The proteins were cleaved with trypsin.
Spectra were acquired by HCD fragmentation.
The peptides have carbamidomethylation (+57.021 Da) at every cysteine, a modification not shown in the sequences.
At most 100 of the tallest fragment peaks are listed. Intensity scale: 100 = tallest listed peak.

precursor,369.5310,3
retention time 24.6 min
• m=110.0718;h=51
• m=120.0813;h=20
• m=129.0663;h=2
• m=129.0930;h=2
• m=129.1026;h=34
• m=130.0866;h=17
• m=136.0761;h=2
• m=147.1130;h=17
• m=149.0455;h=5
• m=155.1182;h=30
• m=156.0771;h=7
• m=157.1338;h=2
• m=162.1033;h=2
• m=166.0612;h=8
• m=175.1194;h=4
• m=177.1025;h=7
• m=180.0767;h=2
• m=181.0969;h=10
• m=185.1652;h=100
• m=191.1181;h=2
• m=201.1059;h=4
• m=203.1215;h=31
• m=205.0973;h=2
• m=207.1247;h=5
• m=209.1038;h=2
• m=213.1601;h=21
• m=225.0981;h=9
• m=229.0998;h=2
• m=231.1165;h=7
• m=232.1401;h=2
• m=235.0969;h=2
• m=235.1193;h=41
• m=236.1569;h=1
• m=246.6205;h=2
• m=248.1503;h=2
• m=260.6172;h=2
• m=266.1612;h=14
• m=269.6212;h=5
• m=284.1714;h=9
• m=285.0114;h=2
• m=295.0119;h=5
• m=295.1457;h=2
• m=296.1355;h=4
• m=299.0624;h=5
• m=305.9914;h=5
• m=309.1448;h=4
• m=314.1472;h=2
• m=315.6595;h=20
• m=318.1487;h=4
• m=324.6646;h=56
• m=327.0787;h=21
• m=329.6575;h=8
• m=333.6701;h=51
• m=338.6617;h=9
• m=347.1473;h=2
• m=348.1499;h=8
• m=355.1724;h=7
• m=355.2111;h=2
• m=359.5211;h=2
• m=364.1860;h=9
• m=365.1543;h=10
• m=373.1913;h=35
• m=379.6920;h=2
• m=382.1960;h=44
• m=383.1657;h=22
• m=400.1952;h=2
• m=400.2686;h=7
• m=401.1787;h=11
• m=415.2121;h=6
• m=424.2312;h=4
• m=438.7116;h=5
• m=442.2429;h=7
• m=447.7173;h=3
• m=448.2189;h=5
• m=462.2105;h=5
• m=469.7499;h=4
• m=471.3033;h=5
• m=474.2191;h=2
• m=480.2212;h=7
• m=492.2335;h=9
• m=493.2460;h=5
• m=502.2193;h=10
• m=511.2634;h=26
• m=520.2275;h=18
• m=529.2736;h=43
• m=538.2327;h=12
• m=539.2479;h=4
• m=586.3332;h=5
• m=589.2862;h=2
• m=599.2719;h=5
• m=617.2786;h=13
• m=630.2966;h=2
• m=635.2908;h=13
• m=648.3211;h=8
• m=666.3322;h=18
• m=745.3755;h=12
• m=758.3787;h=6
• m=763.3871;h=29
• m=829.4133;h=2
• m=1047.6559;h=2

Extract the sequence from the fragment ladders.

The precursor, m/z 369.5310 with charge state 3+, has neutral mass 1105.571 Da.

y-ion ladder, read starting at the C-terminus, from H2O plus a proton (19.018):
y1 147.1130: +128.0952 = K
y2 284.1714: +137.0584 = H
y3 355.2111: +71.0397 = A
y4 442.2429: +87.0318 = S
y5 529.2736: +87.0307 = S
y6 666.3322: +137.0586 = H
y7 763.3871: +97.0549 = P
From the end of the y ladder to the whole peptide (MH+): 343.19 = unidentified residues

Result: [gap 343.19]PHSSAHK, incomplete where a mass is shown.

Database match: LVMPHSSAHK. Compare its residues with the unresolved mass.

- LVM: calculated 343.193, observed 343.19
Calculated mass 1105.570 Da; observed 1105.571 Da.

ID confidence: secure
Ions assigned: immonium H at 110.0718; y1-H2O at 129.1026; y1-NH3 at 130.0866; y1 at 147.1130; a2 at 185.1652; internal MP-CO at 201.1059; internal VM-CO at 203.1215; internal PH-CO at 207.1247; internal AH at 209.1038; b2 at 213.1601; internal HS at 225.0981; internal MP at 229.0998; internal VM at 231.1165; internal PH at 235.1193; y2-H2O at 266.1612; y2 at 284.1714; internal SAH at 296.1355; y6-H2O 2+ at 324.6646; y6 2+ at 333.6701; y3 at 355.2111; y7-H2O 2+ at 373.1913; y7 2+ at 382.1960; internal HSSA at 383.1657; y4-H2O at 424.2312; y8-H2O 2+ at 438.7116; y4 at 442.2429; y8 2+ at 447.7173; internal PHSSA at 480.2212; y5-H2O at 511.2634; y5 at 529.2736; internal PHSSAH at 617.2786; y6-H2O at 648.3211; y6 at 666.3322; y7-H2O at 745.3755; y7 at 763.3871